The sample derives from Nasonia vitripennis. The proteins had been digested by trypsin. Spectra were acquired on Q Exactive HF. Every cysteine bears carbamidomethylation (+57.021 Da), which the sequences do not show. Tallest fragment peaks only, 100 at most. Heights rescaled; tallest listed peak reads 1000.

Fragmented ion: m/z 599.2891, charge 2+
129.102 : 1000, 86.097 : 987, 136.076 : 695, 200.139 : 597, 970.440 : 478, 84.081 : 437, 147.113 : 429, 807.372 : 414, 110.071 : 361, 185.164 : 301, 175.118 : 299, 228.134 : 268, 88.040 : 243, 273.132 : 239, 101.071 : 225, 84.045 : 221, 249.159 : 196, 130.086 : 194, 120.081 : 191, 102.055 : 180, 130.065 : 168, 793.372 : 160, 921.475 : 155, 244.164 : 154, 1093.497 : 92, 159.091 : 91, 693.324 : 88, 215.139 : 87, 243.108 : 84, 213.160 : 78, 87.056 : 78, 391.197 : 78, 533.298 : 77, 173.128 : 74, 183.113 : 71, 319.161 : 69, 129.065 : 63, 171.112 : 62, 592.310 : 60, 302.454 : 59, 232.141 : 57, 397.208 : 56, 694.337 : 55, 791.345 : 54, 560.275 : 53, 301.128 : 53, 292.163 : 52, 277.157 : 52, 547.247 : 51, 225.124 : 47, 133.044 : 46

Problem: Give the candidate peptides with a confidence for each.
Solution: NLYNCSSALR
Match confidence: very high, 99%

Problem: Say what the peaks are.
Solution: 86.10 = imm L/I; 87.06 = a1; 136.08 = imm Y; 175.12 = y1; 200.14 = a2; 228.13 = b2; 391.20 = b3; 533.30 = y5; 693.32 = y6; 807.37 = y7; 970.44 = y8

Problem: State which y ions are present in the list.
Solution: y1, y5, y6, y7 and y8.

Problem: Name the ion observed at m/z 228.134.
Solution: m/z 228.134: b2, the first 2 residues (NL), charge 1+.

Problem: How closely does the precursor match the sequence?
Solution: Against the calculated m/z of 599.2877, the error is +2.4 ppm.

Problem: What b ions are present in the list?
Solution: b2 and b3.